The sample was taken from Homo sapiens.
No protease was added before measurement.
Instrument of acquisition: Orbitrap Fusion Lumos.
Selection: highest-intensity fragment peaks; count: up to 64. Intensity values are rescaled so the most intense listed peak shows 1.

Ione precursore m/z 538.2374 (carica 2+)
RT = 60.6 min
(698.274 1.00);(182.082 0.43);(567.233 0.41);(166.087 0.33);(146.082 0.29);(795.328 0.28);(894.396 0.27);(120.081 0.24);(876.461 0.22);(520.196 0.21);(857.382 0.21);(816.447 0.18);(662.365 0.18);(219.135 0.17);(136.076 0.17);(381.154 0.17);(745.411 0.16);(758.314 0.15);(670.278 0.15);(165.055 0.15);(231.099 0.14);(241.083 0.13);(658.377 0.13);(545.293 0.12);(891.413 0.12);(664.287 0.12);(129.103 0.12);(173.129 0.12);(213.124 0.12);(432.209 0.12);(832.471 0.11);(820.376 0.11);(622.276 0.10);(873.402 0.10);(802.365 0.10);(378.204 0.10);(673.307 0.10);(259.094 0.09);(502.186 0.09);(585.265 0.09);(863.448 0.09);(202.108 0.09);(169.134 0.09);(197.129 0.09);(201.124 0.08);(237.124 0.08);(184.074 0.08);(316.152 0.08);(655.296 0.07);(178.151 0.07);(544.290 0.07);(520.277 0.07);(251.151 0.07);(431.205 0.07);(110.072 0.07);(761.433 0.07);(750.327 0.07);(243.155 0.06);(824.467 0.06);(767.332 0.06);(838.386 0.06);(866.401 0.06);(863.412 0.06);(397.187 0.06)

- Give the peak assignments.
  y1	182.082
y3	378.204
b3	381.154
b4	567.233
b5	698.274
b6	795.328
b7	894.396
a5	670.278
a6	767.332
a7	866.401
Imm-H	110.072
Imm-Y	136.076

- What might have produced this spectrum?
  NEHWMPVY (strong, 95%)

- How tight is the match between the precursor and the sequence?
  Taking 538.2369 as the calculated m/z, the error equals +0.9 ppm.